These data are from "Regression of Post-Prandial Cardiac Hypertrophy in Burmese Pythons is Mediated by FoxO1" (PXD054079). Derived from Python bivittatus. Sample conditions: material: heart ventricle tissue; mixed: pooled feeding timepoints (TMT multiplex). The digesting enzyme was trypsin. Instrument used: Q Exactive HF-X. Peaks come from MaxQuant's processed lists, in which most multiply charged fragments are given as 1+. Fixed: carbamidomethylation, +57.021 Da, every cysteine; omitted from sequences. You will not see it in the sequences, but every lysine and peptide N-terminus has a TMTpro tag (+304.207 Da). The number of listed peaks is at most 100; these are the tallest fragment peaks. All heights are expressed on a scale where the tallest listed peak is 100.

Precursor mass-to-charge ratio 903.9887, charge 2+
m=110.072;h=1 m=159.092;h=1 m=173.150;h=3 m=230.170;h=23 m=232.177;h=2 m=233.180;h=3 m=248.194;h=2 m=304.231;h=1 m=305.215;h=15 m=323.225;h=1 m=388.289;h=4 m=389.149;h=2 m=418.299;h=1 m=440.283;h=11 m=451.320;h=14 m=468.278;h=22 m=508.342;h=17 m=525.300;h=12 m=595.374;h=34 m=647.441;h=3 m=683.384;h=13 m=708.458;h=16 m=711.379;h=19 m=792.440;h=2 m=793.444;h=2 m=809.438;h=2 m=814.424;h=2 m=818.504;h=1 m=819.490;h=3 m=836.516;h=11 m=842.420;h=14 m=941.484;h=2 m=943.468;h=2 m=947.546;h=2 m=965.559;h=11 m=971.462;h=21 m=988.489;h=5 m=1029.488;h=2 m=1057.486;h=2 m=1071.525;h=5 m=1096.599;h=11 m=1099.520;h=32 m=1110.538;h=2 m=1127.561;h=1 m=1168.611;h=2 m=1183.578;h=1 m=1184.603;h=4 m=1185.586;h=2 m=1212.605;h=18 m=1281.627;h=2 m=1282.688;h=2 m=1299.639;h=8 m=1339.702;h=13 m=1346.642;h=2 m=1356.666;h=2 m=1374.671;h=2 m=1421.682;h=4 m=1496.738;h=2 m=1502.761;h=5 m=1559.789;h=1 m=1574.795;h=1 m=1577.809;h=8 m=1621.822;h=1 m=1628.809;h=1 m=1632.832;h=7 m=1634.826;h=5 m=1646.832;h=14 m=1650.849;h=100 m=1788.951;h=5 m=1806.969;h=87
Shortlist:
- YGWMEQISGK: 0.99
Monoisotopic mass: 1805.9631 Da | Mass error: -0.2 ppm | Intensity explained: 65% | Bonds covered: 9 of 9 | From protein: Heterochromatin protein 1-binding protein 3 (HP1BP3, A0A9F5N4C3) | Measured neutral mass: 1805.963 Da
Fragment matches: 159.092 imm W | 305.215 cleaved tag | 389.149 internal-MEQ | 440.283 a1 | 451.320 y1 | 468.278 b1 | 508.342 y2 | 525.300 b2 | 595.374 y3 | 683.384 a3 | 708.458 y4 | 711.379 b3 | 814.424 a4 | 818.504 y5-H2O | 819.490 y5-NH3 | 836.516 y5 | 842.420 b4 | 943.468 a5 | 947.546 y6-H2O | 965.559 y6 | 971.462 b5 | 1071.525 a6 | 1096.599 y7 | 1099.520 b6 | 1184.603 a7 | 1212.605 b7 | 1281.627 b8-H2O | 1282.688 y8 | 1299.639 b8 | 1339.702 y9 | 1356.666 b9 | 1806.969 precursor